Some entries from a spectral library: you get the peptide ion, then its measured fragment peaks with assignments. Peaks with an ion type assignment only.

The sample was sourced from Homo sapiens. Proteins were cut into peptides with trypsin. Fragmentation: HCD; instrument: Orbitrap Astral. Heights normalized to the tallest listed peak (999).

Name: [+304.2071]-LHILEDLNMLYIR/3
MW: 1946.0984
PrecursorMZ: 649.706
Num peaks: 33
110.071 692 immonium H
158.091 37 y1-NH3
175.118 242 y1
228.133 34 int LN
243.136 46 int LE
271.177 50 y2-NH3
278.181 945 b2^2
288.203 59 y2
305.216 61 cleaved tag
334.722 111 b3^2
343.162 43 int DLN
358.159 91 int LED
359.174 60 int LNM
390.303 116 a1
391.264 147 b4^2
418.298 899 b1
434.239 45 y3-NH3
451.268 75 y3
455.793 68 b5^2
472.204 35 int EDLN
513.300 283 b6^2
527.360 131 a2
555.357 999 b2
564.351 91 y4
626.862 71 b8^2
668.439 155 b3
683.379 36 b9-H2O^2
695.391 66 y5
809.430 181 y6
922.517 195 y7
1037.543 266 y8
1166.579 225 y9
1279.669 336 y10
Certainty: 0.99

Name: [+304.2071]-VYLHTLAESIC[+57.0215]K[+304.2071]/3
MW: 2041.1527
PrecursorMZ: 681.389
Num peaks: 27
110.071 999 immonium H
136.076 108 immonium Y
239.114 62 int HT
288.120 63 int AES
305.212 62 cleaved tag
404.282 219 b1
409.247 617 b4^2
450.765 650 b5-H2O^2
451.318 345 y1
459.770 890 b5^2
507.307 122 b6-H2O^2
516.311 137 b6^2
542.826 195 b7-H2O^2
551.831 204 b7^2
567.344 470 b2
611.347 621 y2
616.356 77 b8^2
650.862 51 b9-H2O^2
652.438 102 a3
659.872 48 b9^2
724.436 127 y3
789.495 73 a4
811.467 265 y4
817.489 56 b4
940.503 165 y5
1011.555 349 y6
1124.627 135 y7
Certainty: 0.99

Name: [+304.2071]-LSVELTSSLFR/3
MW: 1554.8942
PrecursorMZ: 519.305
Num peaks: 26
120.080 85 immonium F
158.092 81 y1-NH3
175.118 183 y1
197.127 89 int LT-H2O
215.139 228 int LT
305.159 160 y2-NH3
305.213 111 cleaved tag
322.185 81 y2
390.307 159 a1
418.300 525 b1
435.268 155 y3
487.319 306 b2-H2O
505.329 697 b2
522.302 340 y4
576.408 131 a3
586.384 226 b3-H2O
592.311 58 y5-NH3
604.395 337 b3
609.333 676 y5
705.445 149 a4
710.383 596 y6
733.442 999 b4
823.469 176 y7
846.524 132 b5
934.494 106 y8-H2O
952.502 71 y8
Certainty: 0.99

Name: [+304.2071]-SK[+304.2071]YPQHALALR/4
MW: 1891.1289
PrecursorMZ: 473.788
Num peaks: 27
110.071 762 immonium H
136.075 342 immonium Y
157.132 42 int AL-CO
158.092 72 y1-NH3
175.118 371 y1
181.109 48 int HA-CO
185.128 55 int AL
209.102 83 int HA
226.118 79 int PQ
256.164 33 int ALA
271.175 80 y2-NH3
288.201 32 y2
305.214 45 cleaved tag
340.713 119 y6^2
342.211 45 y3-NH3
359.238 109 y3
392.244 43 b1
393.224 39 int HALA
412.778 441 b2^2
494.307 999 b3^2
543.360 653 y5
606.863 627 b5^2
663.389 43 y6-NH3
680.417 353 y6
791.444 55 y7-NH3
808.473 40 y7
905.528 147 y8
Certainty: 0.99

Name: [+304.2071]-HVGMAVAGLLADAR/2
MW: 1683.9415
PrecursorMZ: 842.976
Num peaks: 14
175.118 209 y1
229.128 106 y2-NH3
246.155 999 y2
305.215 374 cleaved tag
414.275 193 a1
415.193 117 y4-NH3
442.273 364 b1
598.362 85 b3
711.398 137 b4-H2O
729.401 122 b4
800.444 116 b5
956.543 136 y10
1144.604 312 y12
1243.673 87 y13
Certainty: 0.99